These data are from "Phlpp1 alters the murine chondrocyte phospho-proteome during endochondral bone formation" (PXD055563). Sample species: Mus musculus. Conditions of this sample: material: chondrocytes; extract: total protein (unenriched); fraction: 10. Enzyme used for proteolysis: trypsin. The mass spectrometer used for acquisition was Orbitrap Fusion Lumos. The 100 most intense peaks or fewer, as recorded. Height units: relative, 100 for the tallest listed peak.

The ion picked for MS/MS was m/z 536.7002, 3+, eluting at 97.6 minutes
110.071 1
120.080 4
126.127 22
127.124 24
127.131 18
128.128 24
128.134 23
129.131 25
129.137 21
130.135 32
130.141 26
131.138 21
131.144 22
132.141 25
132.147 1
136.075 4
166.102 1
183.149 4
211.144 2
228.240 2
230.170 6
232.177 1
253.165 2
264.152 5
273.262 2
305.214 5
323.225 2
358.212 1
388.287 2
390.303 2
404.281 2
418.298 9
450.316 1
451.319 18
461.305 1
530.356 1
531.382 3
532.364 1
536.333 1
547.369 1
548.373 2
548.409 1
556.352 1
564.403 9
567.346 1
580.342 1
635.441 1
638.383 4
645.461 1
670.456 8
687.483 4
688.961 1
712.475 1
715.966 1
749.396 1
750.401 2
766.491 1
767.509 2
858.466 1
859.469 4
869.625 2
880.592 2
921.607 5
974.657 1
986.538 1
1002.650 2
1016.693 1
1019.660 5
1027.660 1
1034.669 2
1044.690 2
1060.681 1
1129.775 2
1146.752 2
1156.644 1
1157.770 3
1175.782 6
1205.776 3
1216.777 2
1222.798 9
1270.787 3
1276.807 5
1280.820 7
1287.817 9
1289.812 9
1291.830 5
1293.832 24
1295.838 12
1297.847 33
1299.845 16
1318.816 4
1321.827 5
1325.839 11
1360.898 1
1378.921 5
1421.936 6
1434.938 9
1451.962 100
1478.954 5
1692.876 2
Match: (tmtpro)-IIRPIFLK(tmtpro)
Certainty: 85%
Close rivals: (tmtpro)-LLRPLFIK(tmtpro) - 10%
Mass alone cannot separate the I and L versions.
Precursor error: +0.3 ppm
Share of listed intensity explained: 50%
Cleavages seen: 5 of 7
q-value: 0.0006
Precursor neutral mass: 1607.079 Da
Residues whose order the peaks leave open: P4-F6
Assigned peaks (first sequence): 130.135: tag reporter; 130.141: tag reporter; 129.131: tag reporter; 132.141: tag reporter; 127.124: tag reporter; 128.128: tag reporter; 128.134: tag reporter; 131.144: tag reporter; 126.127: tag reporter; 131.138: tag reporter; 129.137: tag reporter; 127.131: tag reporter; 451.319: y1; 418.298: b1; 564.403: y2; 670.456: b3-NH3; 305.214: tag ion; 921.607: y5; 687.483: b3; 120.080: immonium F; 531.382: b2; 1157.770: b7; 1044.690: b6; 767.509: b4-NH3; 880.592: b5-NH3; 390.303: a1; 1129.775: a7; 1016.693: a6; 461.305: y5^2; 1027.660: b6-NH3; 1060.681: y6-NH3; 132.147: tag reporter